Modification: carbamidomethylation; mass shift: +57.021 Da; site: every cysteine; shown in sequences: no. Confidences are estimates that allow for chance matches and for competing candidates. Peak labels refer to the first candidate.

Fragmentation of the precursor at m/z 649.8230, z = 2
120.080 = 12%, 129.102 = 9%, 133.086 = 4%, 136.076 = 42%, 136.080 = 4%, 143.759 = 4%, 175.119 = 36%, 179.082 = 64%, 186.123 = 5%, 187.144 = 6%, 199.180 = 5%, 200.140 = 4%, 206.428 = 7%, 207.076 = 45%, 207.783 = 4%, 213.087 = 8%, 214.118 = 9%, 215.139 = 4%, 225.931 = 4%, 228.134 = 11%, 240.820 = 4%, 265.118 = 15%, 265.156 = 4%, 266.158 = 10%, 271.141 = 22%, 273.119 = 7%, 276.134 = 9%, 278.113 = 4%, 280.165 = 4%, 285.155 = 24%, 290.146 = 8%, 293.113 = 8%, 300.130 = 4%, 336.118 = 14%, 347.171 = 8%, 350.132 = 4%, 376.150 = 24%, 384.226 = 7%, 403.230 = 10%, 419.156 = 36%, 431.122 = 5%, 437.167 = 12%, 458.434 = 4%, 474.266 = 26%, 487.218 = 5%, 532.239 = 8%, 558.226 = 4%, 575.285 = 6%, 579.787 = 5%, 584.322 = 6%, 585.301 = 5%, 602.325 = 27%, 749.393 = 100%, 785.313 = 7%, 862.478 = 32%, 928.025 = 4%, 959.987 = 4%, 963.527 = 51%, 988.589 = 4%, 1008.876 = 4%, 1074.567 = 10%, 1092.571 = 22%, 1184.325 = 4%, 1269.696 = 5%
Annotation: 175.119 y1, 290.146 y2, 403.230 y3, 474.266 y4, 602.325 y5, 749.393 y6, 862.478 y7, 963.527 y8, 1092.571 y9, 207.076 b1, 336.118 b2, 437.167 b3, 273.119 y2-17, 585.301 y5-17, 1074.567 y9-18, 419.156 b3-18, 532.239 b4-18, 179.082 a1, 187.144 int(TL-28), 215.139 int(TL), 276.134 int(FQ), 347.171 int(FQA), 120.080 imm F, 136.076 imm Y
Best candidate: (+43.01)-YETLFQALDR (99%)
Mods: carbamylation on the N-terminus
Calculated mass: 1297.6303 Da
Precursor error: +0.9 ppm
Source protein: Mitochondrial adenyl nucleotide antiporter SLC25A24 (SLC25A24, Q6NUK1)
Location: 24-33
Taxon: Homo sapiens
Precursor neutral mass: 1297.631 Da
Order not shown by the fragments: none

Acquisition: The sample was sourced from Homo sapiens. The sample: clinical group: histologically normal; time: adult; material: monocytes; extract: basic reversed-phase peptide fractionation; method: basic reversed-phase fractionation, LTQ Orbitrap Elite; fraction: 21. The proteins had been digested by trypsin. Fragmentation used: HCD.